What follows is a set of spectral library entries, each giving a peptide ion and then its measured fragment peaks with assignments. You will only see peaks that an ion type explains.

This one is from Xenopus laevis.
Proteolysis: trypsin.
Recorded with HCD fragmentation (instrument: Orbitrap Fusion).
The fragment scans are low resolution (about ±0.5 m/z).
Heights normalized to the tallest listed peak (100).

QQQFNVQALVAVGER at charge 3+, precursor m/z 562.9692
```text
175.1 / 53 y1
361.0 / 53 y3
368.2 / 26 b3-NH3
428.4 / 41 b7-H2O 2+
460.2 / 29 y4
531.3 / 100 y5
628.3 / 26 b5-H2O
630.3 / 90 y6
646.5 / 58 b5
743.5 / 40 y7
814.6 / 71 y8
815.5 / 28 y8 13C
```
Chance of being right: 0.99

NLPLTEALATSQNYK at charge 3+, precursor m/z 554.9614
```text
129.1 / 36 y1-H2O
147.1 / 21 y1
200.1 / 100 a2
211.1 / 24 b2-NH3
228.2 / 27 b2
310.2 / 14 y2
424.2 / 23 y3
639.2 / 32 y5
709.4 / 31 y13-H2O 2+
722.3 / 14 y6-H2O or b7-NH3
739.4 / 14 b7
740.2 / 62 y6
741.3 / 18 y6 13C
793.3 / 16 y7-H2O
811.3 / 50 y7
995.5 / 14 y9
1225.5 / 17 y11
```
Chance of being right: 0.99